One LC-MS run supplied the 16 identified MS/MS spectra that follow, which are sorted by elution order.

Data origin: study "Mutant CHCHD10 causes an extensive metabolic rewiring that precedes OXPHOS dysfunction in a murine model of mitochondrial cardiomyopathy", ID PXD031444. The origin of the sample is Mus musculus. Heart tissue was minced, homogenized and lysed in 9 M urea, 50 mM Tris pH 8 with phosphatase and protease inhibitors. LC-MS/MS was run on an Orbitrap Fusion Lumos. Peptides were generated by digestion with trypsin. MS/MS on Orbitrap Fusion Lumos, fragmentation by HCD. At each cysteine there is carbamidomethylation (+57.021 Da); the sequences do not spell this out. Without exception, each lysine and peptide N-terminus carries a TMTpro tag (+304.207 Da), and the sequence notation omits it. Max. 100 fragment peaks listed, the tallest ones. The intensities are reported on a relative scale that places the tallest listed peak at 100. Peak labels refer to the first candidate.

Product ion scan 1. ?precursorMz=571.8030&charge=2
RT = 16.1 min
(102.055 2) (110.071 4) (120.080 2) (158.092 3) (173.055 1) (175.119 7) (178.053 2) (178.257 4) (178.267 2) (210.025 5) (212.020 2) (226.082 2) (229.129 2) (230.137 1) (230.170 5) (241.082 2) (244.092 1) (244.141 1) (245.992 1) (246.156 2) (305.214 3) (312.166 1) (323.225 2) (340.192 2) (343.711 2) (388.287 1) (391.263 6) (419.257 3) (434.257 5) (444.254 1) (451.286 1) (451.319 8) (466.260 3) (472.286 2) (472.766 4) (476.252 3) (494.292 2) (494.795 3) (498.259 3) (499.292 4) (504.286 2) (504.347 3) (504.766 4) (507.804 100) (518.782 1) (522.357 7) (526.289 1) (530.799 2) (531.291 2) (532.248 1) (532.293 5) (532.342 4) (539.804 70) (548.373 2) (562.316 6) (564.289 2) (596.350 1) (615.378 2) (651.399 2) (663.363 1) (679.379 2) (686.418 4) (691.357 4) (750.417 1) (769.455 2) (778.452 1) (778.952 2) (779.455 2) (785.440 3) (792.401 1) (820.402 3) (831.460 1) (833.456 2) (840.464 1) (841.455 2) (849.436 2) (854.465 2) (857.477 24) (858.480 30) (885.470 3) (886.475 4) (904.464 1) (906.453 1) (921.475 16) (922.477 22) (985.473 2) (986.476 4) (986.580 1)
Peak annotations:
158.092	y1-NH3
175.119	y1
229.129	y2-NH3
246.156	y2
305.214	cleaved tag
391.263	a1
419.257	b1
504.347	a2
532.342	b2
539.804	p-CH4SO++
615.378	b3-CH4SO
679.379	b3
686.418	b4-CH4SO
750.417	b4
833.456	b5-CH4SO
Assignment: NLM(ox)AM(ox)AR
P(correct): 90%

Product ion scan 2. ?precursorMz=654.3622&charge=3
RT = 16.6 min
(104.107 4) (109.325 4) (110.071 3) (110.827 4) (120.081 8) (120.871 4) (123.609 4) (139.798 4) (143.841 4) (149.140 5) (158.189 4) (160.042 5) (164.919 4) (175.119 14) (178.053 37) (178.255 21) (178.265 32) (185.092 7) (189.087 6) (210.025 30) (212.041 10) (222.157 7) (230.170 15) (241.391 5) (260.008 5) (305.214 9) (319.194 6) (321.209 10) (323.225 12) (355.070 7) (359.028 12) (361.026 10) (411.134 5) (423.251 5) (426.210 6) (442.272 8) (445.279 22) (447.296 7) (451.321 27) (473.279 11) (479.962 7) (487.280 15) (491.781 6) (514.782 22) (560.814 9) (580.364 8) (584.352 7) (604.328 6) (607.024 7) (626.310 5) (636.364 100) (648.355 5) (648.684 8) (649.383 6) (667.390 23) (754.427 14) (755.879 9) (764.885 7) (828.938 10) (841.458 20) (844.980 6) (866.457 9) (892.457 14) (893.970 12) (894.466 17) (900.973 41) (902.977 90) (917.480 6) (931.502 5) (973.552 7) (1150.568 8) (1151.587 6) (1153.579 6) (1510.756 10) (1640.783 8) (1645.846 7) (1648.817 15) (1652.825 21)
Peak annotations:
120.081	imm. F
305.214	cleaved tag
423.251	b4++
451.321	y1
487.280	b5++
560.814	b6++
580.364	y2
604.328	b7++
648.355	p-H2O+++
648.684	p-NH3+++
649.383	y3-H2O
667.390	y3
754.427	y4
755.879	b10++
841.458	y5
973.552	b5
1510.756	b10
Assignment: RQQQQFSSSEK
P(correct): 99%

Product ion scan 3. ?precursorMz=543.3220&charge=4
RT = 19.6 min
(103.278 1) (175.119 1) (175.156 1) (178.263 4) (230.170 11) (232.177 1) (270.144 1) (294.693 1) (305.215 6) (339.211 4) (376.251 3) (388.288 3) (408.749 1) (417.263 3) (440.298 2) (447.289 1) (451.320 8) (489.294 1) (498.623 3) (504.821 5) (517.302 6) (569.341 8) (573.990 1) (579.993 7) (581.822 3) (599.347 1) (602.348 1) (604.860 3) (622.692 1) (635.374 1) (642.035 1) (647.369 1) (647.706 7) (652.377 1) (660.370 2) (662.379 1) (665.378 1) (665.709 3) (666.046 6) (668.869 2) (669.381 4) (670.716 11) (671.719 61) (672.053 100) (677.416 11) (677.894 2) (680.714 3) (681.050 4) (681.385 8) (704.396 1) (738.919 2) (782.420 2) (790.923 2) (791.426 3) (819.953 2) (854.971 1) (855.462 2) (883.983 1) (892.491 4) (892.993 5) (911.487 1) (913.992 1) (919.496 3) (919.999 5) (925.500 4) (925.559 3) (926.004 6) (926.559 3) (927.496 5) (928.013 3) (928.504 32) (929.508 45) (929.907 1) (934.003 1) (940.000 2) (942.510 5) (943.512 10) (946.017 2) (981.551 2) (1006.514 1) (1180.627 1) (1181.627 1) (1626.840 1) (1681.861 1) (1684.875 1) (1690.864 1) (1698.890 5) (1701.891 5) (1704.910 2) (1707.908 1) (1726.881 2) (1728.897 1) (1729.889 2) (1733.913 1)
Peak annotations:
305.215	cleaved tag
339.211	y3++
376.251	b1
408.749	y4-NH3++
417.263	y4++
440.298	b3++
447.289	b2
451.320	y1
498.623	b8+++
504.821	b4++
517.302	y6++
569.341	b5++
573.990	b10+++
581.822	y7++
604.860	b6++
660.370	b7-H2O++
669.381	b7++
677.416	y3
738.919	b8-NH3++
Assignment: AAKEEAERPEK
P(correct): 90%

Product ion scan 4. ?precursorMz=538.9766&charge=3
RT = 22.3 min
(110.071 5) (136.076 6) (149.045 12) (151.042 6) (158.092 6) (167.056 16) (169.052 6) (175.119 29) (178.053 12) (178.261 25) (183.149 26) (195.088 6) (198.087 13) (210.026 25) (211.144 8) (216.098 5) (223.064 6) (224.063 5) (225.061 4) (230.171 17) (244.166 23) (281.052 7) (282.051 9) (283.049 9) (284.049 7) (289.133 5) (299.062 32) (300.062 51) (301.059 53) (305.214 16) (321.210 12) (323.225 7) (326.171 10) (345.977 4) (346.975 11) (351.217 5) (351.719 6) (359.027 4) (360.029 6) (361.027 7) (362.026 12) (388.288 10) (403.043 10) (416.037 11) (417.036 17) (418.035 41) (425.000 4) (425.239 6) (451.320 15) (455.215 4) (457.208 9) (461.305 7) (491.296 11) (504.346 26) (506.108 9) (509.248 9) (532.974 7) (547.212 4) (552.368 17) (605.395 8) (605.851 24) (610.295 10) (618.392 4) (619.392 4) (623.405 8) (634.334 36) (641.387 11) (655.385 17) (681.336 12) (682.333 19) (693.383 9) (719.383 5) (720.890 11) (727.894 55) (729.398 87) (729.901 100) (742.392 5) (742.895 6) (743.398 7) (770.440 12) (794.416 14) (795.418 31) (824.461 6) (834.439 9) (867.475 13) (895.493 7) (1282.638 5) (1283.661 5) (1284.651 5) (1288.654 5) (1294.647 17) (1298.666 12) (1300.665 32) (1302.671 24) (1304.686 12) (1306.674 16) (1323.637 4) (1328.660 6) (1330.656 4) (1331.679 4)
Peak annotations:
158.092	y1-NH3
175.119	y1
289.133	y2-NH3
305.214	cleaved tag
491.296	b3++
532.974	p-H2O+++
605.851	b6++
634.334	y6
655.385	b7++
Assignment: EKDTAGVMR
P(correct): 90%

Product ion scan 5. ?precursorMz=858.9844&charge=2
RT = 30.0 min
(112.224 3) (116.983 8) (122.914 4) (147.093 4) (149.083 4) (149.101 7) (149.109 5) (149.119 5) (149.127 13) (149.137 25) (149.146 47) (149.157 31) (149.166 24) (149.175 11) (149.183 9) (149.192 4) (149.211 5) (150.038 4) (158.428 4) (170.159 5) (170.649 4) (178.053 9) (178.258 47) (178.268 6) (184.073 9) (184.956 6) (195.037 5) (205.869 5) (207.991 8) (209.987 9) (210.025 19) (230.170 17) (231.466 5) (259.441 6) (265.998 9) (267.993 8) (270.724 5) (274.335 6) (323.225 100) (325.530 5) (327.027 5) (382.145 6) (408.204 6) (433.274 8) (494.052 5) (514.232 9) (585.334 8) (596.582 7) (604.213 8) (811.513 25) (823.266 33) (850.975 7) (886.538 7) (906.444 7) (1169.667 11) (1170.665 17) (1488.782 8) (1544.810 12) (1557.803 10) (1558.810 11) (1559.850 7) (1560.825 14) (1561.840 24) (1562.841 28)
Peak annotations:
433.274	b1
585.334	y8++
811.513	y4
906.444	b6
1169.667	y8
Assignment: QDGSVDFGRK
P(correct): 90%

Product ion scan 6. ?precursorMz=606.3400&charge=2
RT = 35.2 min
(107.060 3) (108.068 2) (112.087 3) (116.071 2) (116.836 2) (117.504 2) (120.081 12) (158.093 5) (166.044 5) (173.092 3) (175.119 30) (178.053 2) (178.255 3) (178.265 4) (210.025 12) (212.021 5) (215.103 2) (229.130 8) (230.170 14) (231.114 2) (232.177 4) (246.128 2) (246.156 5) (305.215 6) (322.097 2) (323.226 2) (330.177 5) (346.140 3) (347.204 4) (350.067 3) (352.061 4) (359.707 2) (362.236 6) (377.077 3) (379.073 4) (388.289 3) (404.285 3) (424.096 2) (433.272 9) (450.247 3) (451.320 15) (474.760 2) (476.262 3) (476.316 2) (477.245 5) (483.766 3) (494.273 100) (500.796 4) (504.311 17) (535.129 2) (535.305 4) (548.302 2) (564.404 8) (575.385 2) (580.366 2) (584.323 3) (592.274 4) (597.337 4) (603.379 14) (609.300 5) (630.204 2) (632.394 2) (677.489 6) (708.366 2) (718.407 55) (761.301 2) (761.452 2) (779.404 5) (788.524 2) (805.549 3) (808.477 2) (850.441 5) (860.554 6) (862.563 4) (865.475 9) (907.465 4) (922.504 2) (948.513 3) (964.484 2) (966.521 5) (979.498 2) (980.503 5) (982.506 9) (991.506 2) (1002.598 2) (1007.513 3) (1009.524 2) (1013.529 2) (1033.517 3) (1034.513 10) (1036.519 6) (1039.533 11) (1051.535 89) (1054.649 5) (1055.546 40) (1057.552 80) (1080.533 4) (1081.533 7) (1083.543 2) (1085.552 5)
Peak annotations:
112.087	imm. R-NH3
120.081	imm. F
158.093	y1-NH3
175.119	y1
229.130	y2-NH3
246.156	y2
305.215	cleaved tag
330.177	y3-NH3
347.204	y3
362.236	b1
433.272	b2
476.262	y4-H2O
476.316	a3
477.245	y4-NH3
494.273	y4
504.311	b3
575.385	a4
592.274	y5-NH3
597.337	p-H2O++
603.379	b4
609.300	y5
708.366	y6
718.407	b5
779.404	y7
850.441	y8
865.475	b6
948.513	b7-H2O
966.521	b7
Assignment: GAAVDFTAR
P(correct): 99%

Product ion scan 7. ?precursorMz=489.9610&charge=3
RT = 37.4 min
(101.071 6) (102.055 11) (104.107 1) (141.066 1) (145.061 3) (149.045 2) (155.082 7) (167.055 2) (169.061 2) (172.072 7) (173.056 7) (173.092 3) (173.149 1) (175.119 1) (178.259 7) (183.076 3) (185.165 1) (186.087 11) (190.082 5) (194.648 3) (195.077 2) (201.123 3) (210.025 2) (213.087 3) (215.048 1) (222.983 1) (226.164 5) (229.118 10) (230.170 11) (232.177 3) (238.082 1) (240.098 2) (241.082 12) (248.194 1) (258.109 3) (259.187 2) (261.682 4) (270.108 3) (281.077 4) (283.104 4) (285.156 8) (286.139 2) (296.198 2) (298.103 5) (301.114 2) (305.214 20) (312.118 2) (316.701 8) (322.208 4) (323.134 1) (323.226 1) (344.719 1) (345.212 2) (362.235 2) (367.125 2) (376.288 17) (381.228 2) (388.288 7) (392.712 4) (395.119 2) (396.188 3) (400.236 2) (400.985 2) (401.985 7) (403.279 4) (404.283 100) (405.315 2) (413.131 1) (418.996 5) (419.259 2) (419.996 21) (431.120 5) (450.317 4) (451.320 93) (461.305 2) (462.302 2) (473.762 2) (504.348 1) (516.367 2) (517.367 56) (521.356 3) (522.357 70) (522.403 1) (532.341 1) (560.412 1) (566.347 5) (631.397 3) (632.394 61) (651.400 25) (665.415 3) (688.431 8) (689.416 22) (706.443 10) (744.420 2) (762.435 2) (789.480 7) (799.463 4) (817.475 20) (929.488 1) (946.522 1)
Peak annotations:
101.071	imm. Q
102.055	imm. E
145.061	internal DG-CO
173.056	internal DG
186.087	internal GQ
201.123	internal LD-CO
226.164	y1++
229.118	internal LD
240.098	internal QE-H2O
258.109	internal QE
261.682	y2++
286.139	internal LDG
301.114	internal DGQ
305.214	cleaved tag
376.288	a1
381.228	y4-H2O++
404.283	b1
451.320	y1
504.348	y2-H2O
517.367	b2
522.357	y2
632.394	b3
651.400	y3
689.416	b4
762.435	y4-NH3
789.480	a5
799.463	b5-H2O
817.475	b5
929.488	b6-NH3
946.522	b6
Assignment: VLDGQEAK
P(correct): 99%

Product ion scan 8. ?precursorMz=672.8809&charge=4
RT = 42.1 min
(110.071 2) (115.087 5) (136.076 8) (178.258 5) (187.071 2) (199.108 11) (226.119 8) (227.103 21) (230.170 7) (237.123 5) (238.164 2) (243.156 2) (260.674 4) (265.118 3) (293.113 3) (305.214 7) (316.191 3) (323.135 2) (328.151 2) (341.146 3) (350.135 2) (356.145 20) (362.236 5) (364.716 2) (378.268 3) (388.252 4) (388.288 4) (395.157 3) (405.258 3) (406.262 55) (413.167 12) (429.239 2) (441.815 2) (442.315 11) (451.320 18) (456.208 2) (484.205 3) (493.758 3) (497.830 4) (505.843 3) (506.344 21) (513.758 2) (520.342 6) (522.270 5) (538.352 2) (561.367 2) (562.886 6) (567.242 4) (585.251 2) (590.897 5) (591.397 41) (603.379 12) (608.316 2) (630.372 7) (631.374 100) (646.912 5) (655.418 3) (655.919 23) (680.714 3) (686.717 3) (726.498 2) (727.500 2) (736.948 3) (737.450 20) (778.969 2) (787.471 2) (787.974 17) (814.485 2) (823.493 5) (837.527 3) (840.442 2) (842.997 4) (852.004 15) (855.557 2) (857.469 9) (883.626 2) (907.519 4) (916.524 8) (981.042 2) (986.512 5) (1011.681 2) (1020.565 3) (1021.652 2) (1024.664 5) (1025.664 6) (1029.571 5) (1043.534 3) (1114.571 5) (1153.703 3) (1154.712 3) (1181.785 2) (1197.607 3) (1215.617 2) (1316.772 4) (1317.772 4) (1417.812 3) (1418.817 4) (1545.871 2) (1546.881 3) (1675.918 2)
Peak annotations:
136.076	imm. Y
187.071	internal EG
199.108	internal PE-CO
226.119	internal PQ
227.103	internal PE
237.123	internal TY-CO
265.118	internal TY
293.113	internal YE
305.214	cleaved tag
350.135	internal YEG
356.145	internal PEE
378.268	a1
406.262	b1
413.167	internal PEEG
442.315	y2++
451.320	y1
484.205	internal QPEE
497.830	y3-NH3++
506.344	y3++
561.367	internal QK
562.886	y4++
585.251	internal PEEGAT
591.397	y5++
603.379	a3
631.374	b3
646.912	y6-H2O++
655.919	y6++
686.717	y13+++
737.450	y7++
778.969	y8-H2O++
787.974	y8++
814.485	y9-H2O++
823.493	y9++
840.442	b5-NH3
842.997	y10-H2O++
852.004	y10++
857.469	b5
883.626	y2
907.519	y11-H2O++
916.524	y11++
981.042	y12++
986.512	b6
1011.681	y3
1020.565	y13-H2O++
1029.571	y13++
1043.534	b7
1114.571	b8
1181.785	y5
1197.607	b9-H2O
1215.617	b9
Assignment: TPQPEEGATYEGIQKK
P(correct): 99%

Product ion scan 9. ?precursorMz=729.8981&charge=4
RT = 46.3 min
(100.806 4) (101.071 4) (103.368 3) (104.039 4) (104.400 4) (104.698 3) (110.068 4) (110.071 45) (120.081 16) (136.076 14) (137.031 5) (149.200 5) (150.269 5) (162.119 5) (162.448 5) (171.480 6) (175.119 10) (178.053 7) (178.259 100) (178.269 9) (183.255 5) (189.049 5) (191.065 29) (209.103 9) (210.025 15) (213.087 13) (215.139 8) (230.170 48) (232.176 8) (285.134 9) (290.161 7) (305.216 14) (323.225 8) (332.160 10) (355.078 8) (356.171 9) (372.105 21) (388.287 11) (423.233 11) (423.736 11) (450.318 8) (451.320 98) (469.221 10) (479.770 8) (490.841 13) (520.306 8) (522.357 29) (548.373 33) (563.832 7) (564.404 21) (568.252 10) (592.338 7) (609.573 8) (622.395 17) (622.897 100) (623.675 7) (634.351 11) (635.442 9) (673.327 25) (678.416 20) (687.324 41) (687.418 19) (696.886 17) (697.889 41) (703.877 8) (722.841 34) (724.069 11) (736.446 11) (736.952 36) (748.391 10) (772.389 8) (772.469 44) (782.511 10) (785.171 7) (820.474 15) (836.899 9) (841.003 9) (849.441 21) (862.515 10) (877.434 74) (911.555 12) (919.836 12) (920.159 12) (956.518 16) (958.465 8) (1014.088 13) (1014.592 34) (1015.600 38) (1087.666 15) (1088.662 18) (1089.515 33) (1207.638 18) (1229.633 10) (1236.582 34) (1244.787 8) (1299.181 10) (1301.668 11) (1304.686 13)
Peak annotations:
101.071	imm. Q
110.071	imm. H
120.081	imm. F
136.076	imm. Y
305.216	cleaved tag
356.171	internal FHA
451.320	y1
520.306	b2
568.252	internal PDFHA
622.897	y5++
634.351	b3
678.416	y6-H2O++
687.324	b10++
687.418	y6++
722.841	b11++
736.952	y7++
748.391	b5
772.469	y8++
836.899	b13++
841.003	y9++
849.441	a6
877.434	b6
1089.515	b8
1236.582	b9
1244.787	y5
Assignment: SQNGGEPDFHAVEPYTKK
P(correct): 99%

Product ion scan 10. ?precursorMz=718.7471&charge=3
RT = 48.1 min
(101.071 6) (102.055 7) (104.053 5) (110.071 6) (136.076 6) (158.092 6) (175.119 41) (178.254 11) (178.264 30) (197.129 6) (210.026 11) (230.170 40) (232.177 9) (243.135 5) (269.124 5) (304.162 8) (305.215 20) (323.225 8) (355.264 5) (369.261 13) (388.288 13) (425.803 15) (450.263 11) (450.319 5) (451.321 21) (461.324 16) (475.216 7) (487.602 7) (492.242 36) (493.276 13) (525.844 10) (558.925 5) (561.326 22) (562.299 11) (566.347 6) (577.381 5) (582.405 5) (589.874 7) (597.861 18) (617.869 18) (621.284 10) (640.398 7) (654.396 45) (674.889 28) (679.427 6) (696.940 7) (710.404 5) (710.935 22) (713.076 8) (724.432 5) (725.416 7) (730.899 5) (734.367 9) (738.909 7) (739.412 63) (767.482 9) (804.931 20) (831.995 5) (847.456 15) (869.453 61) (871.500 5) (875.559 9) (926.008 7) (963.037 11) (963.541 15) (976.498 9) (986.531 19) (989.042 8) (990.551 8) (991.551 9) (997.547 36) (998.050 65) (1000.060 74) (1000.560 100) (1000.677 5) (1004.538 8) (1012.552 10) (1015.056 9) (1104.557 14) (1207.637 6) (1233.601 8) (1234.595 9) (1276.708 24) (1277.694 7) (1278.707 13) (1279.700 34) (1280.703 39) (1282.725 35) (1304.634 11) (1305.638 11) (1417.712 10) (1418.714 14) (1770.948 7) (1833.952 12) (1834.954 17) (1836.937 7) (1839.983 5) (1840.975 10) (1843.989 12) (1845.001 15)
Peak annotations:
101.071	imm. Q
102.055	imm. E
158.092	y1-NH3
175.119	y1
304.162	y2
305.215	cleaved tag
369.261	b1++
425.803	b2++
461.324	b3++
475.216	y4-NH3
492.242	y4
525.844	b4++
589.874	b5++
621.284	y5
654.396	b6++
710.935	b7++
713.076	p-NH3+++
734.367	y6
767.482	b8++
831.995	b9++
847.456	y7
976.498	y8
990.551	b12++
1104.557	y9
1233.601	y10
1234.595	y10 iso1
1304.634	y11
1305.638	y11 iso1
1417.712	y12
1418.714	y12 iso1
Assignment: KLAEQELIETSER
P(correct): 99%

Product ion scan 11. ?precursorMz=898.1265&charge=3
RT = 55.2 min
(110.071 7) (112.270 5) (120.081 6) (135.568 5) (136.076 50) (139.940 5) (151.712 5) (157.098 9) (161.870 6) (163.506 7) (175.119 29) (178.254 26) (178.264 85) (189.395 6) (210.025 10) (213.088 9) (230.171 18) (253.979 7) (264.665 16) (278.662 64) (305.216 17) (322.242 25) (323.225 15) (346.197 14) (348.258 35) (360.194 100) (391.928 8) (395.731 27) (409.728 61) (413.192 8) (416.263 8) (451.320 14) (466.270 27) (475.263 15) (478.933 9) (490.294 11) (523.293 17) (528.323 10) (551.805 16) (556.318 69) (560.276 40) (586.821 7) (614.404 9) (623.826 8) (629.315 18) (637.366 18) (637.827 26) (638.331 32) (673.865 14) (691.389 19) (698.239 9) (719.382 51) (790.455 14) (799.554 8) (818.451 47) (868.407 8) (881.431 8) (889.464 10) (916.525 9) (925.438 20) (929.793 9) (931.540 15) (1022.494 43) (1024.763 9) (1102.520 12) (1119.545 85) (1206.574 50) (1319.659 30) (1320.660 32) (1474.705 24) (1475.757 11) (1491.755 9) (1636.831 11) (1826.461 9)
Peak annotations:
110.071	imm. H
136.076	imm. Y
157.098	internal GV
175.119	y1
278.662	b3++
305.216	cleaved tag
360.194	b4++
409.728	b5++
466.270	b6++
475.263	y5
523.293	b7++
528.323	a3
551.805	b8++
556.318	b3
560.276	y11++
629.315	b10-NH3++
637.827	b10++
638.331	b10++ iso1
691.389	a4
719.382	b4
790.455	a5
818.451	b5
881.431	y18++
925.438	y9
931.540	b6
1022.494	y10
1102.520	y11-NH3
1119.545	y11
1206.574	y12
1319.659	y13
1320.660	y13 iso1
1475.757	y15
Assignment: GGHYVLNGDGVLSPPGTYEAAGTR
P(correct): 99%

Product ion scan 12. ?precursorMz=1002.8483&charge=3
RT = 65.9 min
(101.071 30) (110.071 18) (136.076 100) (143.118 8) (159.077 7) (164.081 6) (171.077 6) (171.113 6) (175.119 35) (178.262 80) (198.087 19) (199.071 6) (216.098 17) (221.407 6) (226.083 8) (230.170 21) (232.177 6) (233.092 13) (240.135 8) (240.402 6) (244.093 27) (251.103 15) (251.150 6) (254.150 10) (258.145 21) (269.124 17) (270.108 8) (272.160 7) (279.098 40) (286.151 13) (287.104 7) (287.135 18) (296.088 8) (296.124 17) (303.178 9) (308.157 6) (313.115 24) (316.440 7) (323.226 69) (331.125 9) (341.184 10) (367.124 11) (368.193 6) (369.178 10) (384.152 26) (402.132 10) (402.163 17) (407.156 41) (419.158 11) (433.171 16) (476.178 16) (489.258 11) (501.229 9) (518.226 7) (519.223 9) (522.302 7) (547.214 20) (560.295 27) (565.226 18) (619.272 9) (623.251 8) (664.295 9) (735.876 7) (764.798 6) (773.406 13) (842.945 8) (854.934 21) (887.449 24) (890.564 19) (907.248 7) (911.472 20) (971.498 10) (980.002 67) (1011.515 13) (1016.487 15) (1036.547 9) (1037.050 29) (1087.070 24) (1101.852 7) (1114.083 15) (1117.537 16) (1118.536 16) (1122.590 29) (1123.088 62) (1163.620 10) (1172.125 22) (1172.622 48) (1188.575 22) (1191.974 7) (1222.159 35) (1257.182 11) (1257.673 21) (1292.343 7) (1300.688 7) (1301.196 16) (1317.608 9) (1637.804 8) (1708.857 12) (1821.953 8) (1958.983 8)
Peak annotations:
101.071	imm. Q
110.071	imm. H
136.076	imm. Y
175.119	y1
286.151	y2-NH3
303.178	y2
489.258	y3
560.295	y4
773.406	y6
887.449	y7
1011.515	y18-NH3++
1016.487	y8
1117.537	y9
1118.536	y9 iso1
1188.575	y10
1317.608	y11
Assignment: YDQSAVVATLHLSEATENNVAWQR
P(correct): 90%

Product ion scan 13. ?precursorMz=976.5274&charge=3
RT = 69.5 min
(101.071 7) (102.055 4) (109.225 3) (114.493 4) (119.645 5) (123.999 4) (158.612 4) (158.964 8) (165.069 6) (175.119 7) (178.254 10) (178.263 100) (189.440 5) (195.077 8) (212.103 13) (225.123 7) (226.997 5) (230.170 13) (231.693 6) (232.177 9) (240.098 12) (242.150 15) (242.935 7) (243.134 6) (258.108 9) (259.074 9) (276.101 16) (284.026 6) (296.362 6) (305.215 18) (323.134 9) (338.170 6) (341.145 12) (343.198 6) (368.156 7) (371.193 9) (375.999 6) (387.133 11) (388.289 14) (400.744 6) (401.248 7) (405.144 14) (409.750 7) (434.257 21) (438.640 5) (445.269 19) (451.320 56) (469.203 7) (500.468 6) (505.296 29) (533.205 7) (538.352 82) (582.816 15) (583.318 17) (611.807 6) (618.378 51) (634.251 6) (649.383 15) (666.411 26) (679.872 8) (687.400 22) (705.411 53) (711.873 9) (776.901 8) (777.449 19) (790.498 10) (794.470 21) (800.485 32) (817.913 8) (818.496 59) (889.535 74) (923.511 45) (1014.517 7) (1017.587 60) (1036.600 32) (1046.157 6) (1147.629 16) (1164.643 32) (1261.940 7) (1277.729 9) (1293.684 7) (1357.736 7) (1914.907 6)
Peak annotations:
101.071	imm. Q
102.055	imm. E
225.123	internal LE-H2O
240.098	internal QE-H2O
242.150	internal LQ
243.134	internal LE
258.108	internal QE
276.101	internal QM(ox)
305.215	cleaved tag
343.198	internal QTL
371.193	internal QLE
387.133	internal M(ox)QE-H2O
405.144	internal M(ox)QE
434.257	b1
451.320	y1
505.296	b2
533.205	internal QM(ox)QE
538.352	y2
618.378	b3
649.383	y3-NH3
666.411	y3
687.400	b4-H2O
705.411	b4
777.449	y4-NH3
790.498	a5
794.470	y4
800.485	b5-H2O
818.496	b5
889.535	b6
923.511	y5
1017.587	b7
1036.600	y6
1147.629	y7-NH3
1277.729	y8
1357.736	b10-CH4SO
Assignment: EALSLAQM(ox)QEQTLQLEQQSK
P(correct): 99%

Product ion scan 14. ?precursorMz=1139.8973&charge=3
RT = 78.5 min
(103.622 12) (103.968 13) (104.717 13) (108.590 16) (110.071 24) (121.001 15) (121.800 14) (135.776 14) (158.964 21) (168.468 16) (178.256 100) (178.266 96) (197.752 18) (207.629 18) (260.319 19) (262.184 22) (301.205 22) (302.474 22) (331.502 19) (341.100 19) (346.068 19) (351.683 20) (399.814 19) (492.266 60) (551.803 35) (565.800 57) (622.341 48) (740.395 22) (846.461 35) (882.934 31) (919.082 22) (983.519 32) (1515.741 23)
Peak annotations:
110.071	imm. H
492.266	b6++
565.800	b7++
622.341	b8++
740.395	y3
846.461	b5
882.934	b12++
983.519	b6
Assignment: VVNNDHFLYWGDITQNGEDGVECK
P(correct): 90%

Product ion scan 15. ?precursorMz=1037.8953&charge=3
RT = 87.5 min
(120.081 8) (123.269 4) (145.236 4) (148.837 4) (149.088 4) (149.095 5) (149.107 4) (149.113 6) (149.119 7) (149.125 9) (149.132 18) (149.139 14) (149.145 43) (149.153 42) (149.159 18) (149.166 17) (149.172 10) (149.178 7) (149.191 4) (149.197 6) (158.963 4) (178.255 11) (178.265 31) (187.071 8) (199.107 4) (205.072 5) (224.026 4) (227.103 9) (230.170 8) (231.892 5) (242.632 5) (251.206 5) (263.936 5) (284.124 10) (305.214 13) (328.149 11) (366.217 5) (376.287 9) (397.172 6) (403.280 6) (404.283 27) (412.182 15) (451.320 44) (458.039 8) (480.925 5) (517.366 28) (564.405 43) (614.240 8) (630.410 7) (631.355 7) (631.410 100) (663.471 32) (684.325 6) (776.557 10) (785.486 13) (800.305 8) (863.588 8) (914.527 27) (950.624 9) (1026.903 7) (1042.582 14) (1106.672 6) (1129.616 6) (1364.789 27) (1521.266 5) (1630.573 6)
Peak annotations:
120.081	imm. F
187.071	internal GE
199.107	internal PE-CO
227.103	internal PE
284.124	internal PGE
305.214	cleaved tag
328.149	internal PET
376.287	a1
404.283	b1
412.182	internal PGEQ
451.320	y1
517.366	b2
564.405	y2
614.240	internal PGEQSD
631.410	b3
663.471	y3
776.557	y4
785.486	b5
863.588	y5
914.527	b6
950.624	y6
1042.582	b7
1129.616	b8
1364.789	y10
Assignment: VINPGEQSDGELGFPETSSSLVLK
P(correct): 99%

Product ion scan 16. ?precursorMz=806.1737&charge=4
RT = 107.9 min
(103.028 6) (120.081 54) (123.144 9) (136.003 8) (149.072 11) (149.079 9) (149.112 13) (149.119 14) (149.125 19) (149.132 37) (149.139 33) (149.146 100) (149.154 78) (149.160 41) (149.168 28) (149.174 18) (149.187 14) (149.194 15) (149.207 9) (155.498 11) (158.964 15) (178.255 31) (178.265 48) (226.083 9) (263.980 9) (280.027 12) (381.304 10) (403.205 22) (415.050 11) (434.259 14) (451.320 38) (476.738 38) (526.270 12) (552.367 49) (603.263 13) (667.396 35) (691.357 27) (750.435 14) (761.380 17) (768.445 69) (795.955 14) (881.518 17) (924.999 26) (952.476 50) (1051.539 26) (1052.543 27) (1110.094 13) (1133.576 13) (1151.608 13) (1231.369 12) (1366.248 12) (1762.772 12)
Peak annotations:
120.081	imm. F
434.259	b1
451.320	y1
552.367	y2
667.396	y3
691.357	b3
750.435	y4-H2O
768.445	y4
881.518	y5
952.476	b5
1051.539	b6
1052.543	b6 iso1
1133.576	b7-NH3
Assignment: EEQNFVVQNEINNMSFLITDTK
P(correct): 90%